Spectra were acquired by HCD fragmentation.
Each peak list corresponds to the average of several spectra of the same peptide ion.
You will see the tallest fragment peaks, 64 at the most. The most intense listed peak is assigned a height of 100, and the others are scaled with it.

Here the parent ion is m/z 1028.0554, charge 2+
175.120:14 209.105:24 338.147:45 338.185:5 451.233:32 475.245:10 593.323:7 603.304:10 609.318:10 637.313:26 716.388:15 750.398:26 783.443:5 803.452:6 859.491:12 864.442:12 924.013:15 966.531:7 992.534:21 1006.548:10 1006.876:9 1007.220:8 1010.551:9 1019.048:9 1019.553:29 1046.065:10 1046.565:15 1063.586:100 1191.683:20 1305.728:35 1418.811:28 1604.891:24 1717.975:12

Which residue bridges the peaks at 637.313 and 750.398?
The spacing comes out at 113.085. That corresponds to leucine or isoleucine (L/I), residue mass 113.084.

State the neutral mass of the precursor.
From (m/z − 1.00728) × 2 we get 2054.096 Da.

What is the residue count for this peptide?
Residue count: 16.

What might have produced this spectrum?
{"AHELWLNKPHILQHYR": "99%"}

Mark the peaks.
  1063.59 y8
  338.15 b3
  1305.73 y10
  451.23 b4
  1019.55 parent-NH3^2
  1418.81 y11
  750.40 b6
  637.31 b5
  209.11 b2
  1604.89 y12
  992.53 b8
  1191.68 y9
  716.39 y5
  1046.57 y8-NH3
  924.01 y14^2
  175.12 y1
  864.44 b7
  609.32 a5
  475.25 y3
  603.30 y4
  1019.05 parent-H2O^2
  966.53 y7
  338.19 y2

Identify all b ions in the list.
b2, b3, b4, b5, b6, b7 and b8.